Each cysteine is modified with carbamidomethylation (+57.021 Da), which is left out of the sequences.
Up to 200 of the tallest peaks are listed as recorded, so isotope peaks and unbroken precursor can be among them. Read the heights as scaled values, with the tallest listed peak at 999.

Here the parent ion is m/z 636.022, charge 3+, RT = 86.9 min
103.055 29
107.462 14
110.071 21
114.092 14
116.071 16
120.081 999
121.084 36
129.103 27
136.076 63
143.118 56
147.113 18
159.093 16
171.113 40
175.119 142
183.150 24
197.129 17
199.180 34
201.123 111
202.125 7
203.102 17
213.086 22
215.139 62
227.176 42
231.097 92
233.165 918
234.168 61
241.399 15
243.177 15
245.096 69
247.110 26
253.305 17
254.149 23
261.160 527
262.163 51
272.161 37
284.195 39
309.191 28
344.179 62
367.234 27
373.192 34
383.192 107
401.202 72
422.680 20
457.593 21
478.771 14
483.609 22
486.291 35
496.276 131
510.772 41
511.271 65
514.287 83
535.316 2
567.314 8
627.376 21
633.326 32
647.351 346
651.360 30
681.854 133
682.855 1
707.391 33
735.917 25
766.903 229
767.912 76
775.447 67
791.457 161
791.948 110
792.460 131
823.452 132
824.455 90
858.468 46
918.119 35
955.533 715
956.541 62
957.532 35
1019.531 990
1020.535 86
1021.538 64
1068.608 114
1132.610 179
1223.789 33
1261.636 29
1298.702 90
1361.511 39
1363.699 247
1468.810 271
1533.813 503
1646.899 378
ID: FLLGLTELPM[Oxidation]KPIFDR
Est. probability: 99%
Other candidates: none close
Formula: C90H144N20O23S; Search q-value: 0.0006; Protein: Transcriptional cofactor Bfc (Bfc, Q9W0I5); Location: 103-118; Organism: Drosophila melanogaster
Assignments: y1 (175.119), y5 (647.351), y6 (775.447), y8 (1019.531), y9 (1132.610), y10 (1261.636), y11²⁺ (681.854), y13²⁺ (766.903), y14²⁺ (823.452), b2 (261.160), y8-CH4SO (955.533), y11-CH4SO (1298.702), y13-CH4SO (1468.810), y14-CH4SO²⁺ (791.457), b6-H2O (627.376), a2 (233.165), int. LG-CO (143.118), int. LG (171.113), int. LT-H2O (197.129), int. LL-CO (199.180), int. TE-CO (203.102), int. TE-H2O (213.086), int. LT (215.139), int. LL (227.176), int. TE (231.097), int. PM[Oxidation] (245.096), int. GLT-H2O (254.149), int. GLT (272.161), int. LLG (284.195), int. LTE (344.179), int. PM[Oxidation]K (373.192), int. GLTE (401.202), Imm-F (120.081), Imm-F iso1 (121.084), a2 iso1 (234.168), b2 iso1 (262.163), y8-CH4SO iso1 (956.541), y8 iso1 (1020.535), y8 iso2 (1021.538)

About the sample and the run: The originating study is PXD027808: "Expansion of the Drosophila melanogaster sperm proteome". The biological source of the sample is Drosophila melanogaster. Conditions of this sample: strain: w1118; material: sperm from seminal vesicles; time: 7 days old; medium: cornmeal medium. Protease for the digest: trypsin. Instrument = Q Exactive.